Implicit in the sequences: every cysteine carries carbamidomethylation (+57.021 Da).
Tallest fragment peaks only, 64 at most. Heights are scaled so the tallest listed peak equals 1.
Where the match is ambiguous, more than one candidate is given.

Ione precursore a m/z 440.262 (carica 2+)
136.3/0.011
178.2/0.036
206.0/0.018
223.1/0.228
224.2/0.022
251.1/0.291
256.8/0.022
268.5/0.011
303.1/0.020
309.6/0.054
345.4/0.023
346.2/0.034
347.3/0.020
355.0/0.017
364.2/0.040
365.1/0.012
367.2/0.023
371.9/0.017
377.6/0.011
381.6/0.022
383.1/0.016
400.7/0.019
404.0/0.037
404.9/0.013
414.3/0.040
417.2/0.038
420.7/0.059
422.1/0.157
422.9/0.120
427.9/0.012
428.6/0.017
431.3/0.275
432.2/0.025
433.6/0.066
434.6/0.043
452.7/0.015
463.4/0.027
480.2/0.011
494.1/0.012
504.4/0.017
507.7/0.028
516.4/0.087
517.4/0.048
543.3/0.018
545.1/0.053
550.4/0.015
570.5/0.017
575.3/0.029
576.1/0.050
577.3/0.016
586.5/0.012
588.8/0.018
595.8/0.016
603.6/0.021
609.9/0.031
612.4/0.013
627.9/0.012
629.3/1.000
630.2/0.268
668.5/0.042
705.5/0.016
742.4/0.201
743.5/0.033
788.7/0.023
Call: HILVNQR, 99%
PTMs: none
Formula: C38H66N14O10
Explained intensity: 63%
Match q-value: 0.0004
Observed mass: 878.509 Da
Order taken from the database: N5-R7
Peak assignments: y3+ = 417.2, y4+ = 516.4, y5+ = 629.3, y6+ = 742.4, b2+ = 251.1, b3+ = 364.2, b4+ = 463.4, b3-H2O+ = 346.2, a2+ = 223.1, precursor-H2O++ = 431.3, b3+ isotope = 365.1, y5+ isotope = 630.2, y6+ isotope = 743.5

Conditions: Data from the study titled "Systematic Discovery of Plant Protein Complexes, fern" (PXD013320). Species of origin: Ceratopteris richardii. Recorded for this sample: run type: fraction series; material: frond extract; extract: native extract, size exclusion chromatography. The peptides come from proteins digested with trypsin. Instrument = Orbitrap Fusion. Expect fragment mass errors of up to 0.5 m/z.